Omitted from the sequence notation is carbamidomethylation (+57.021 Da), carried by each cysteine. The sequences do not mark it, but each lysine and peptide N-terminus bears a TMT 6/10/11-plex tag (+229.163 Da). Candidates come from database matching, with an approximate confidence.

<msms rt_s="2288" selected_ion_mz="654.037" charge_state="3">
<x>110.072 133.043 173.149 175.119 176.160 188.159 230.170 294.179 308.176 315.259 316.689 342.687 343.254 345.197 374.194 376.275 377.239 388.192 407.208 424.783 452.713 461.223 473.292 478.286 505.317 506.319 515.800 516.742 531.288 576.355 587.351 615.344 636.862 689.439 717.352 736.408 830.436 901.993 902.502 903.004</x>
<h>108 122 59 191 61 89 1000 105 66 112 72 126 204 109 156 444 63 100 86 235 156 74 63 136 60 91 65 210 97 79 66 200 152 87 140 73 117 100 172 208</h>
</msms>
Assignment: LYTEAW(+3.99)DKDK
Match probability: 0.85
Next best: none
Elemental formula: C81[13C]12H145N16[15N]3O26; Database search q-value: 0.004; Protein: Nebulin (Neb, A0A571BF58); Species: Mus musculus; Neutral mass: 1959.089 Da; Order not shown by the fragments: T3-E4, A5-D7, K8-D9
Peak annotations:
230.170  cleaved tag
315.259  a1
343.254  b1
376.275  y1
424.783  y3++
473.292  y2-H2O
506.319  b2
736.408  b4

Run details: Sample organism: Mus musculus. The peptides come from proteins digested with trypsin. MS2 spectra: HCD, acquired on Q Exactive.